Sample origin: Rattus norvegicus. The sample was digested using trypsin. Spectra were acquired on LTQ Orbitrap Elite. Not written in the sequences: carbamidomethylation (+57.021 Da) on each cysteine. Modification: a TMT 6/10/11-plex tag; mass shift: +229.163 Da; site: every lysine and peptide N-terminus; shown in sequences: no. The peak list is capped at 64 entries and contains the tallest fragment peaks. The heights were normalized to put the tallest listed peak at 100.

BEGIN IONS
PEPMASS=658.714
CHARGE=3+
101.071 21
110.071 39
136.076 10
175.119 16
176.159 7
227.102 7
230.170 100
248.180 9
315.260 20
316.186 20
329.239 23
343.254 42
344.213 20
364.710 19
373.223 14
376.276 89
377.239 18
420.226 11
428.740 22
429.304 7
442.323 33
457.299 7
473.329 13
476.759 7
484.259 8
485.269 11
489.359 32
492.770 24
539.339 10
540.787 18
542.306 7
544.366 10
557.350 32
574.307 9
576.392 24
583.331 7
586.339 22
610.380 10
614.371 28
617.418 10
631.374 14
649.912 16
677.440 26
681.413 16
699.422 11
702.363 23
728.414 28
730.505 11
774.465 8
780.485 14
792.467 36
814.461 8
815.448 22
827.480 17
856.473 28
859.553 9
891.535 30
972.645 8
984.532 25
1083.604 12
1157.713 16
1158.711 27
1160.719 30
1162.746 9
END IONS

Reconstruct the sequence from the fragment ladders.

Since the precursor at m/z 658.714 has charge 3+, its neutral mass is 1973.120 Da.

For the y series, read from the C-terminus and start from water plus a proton (19.018):
y1 376.276: +357.258 = K(+229.16)
y2 489.359: +113.083 = L/I
y3 576.392: +87.033 = S
y4 677.440: +101.048 = T
y5 792.467: +115.027 = D
y6 891.535: +99.068 = V
Step from the last y ion to MH+: 1082.59 = a stretch of undetermined residues

The b ions, taken from the N-terminus, build up from a proton (1.007):
b1 329.239: +328.232 = V with the terminal +229.16
b2 442.323: +113.084 = L/I
b3 557.350: +115.027 = tentatively D
b4 614.371: +57.021 = G
b5 728.414: +114.043 = N
b6 856.473: +128.059 = Q
b7 984.532: +128.059 = Q
b8 1083.604: +99.072 = V

These singly charged ions give only part of the sequence: VL[115.027 Da]GNQQVVDTSLK. L = Leu or Ile.

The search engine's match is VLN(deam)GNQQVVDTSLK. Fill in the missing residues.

115.027 = N(deam) (calculated 115.027)
Calculated mass 1973.120 Da; observed 1973.120 Da.

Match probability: 0.99
What each peak is: immonium Q 101.071; whole tag 230.170; b1+ 329.239; y1+ 376.276; b2+ 442.323; y2+ 489.359; b3-H2O+ 539.339; b3+ 557.350; y3+ 576.392; b4+ 614.371; y4+ 677.440; b5+ 728.414; y5+ 792.467; b6+ 856.473; y6+ 891.535; b7+ 984.532; b8+ 1083.604